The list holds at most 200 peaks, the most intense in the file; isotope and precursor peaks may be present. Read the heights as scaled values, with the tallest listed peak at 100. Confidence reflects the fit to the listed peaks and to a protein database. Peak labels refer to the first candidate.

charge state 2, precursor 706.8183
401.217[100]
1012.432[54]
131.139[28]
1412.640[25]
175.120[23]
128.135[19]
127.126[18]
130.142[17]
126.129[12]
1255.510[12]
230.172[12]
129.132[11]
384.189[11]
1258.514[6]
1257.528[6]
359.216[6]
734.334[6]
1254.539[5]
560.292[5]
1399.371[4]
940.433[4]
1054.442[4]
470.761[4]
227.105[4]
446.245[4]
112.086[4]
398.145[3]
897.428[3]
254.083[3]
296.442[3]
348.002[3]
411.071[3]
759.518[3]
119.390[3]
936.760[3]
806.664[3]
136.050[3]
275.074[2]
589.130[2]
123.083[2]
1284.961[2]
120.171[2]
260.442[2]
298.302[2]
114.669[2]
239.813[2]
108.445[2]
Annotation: 175.120 = y1 +R, 401.217 = y3 +PE, 1054.442 = y8, 359.216 = b1 +(+229.16)-E, 446.245 = b2 +S, 560.292 = b3 +N, 734.334 = b4 +C(+71.04), 1012.432 = b6 +YD, 384.189 = y3-NH3, 1412.640 = precursor, 227.105 = internal-PE, 112.086 = imm. R-NH3, 230.172 = cleaved tag, 126.129 = tag reporter, 127.126 = tag reporter, 128.135 = tag reporter, 129.132 = tag reporter, 130.142 = tag reporter, 131.139 = tag reporter
Best candidate: (+229.16)-ESNC(+71.04)YDPER
P(correct): 95%
Formula: C55[13C]4H90N15[15N]O22S | Calculated mass: 1411.6241 Da | Bonds covered: 6 of 8 | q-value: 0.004 | Measured neutral mass: 1411.622 Da

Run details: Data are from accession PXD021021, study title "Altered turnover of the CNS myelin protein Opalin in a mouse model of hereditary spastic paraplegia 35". Sampled organism(s): Mus musculus. Digestion protease: trypsin. Tandem mass spectra were obtained on LTQ Orbitrap Velos. Fragment peaks have been charge-reduced to 1+ wherever their charge could be determined.